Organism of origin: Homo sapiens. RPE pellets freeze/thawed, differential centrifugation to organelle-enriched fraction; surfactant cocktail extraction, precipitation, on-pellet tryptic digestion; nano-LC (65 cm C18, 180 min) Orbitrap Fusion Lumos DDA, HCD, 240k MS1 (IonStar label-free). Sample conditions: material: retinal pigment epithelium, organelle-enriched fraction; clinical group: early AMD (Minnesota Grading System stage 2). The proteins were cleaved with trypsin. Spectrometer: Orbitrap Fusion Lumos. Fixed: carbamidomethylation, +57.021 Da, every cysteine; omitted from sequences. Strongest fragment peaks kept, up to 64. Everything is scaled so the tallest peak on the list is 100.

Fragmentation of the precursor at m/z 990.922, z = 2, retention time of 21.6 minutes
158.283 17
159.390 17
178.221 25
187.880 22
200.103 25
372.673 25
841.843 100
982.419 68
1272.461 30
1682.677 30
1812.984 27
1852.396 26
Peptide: QAVPQANHTESCHECGR 0.60
Neutral mass: 1979.829 Da
Annotated peaks: 841.843 is y14++; 982.419 is p-NH3++; 1272.461 is y10; 1682.677 is y14; 200.103 is b2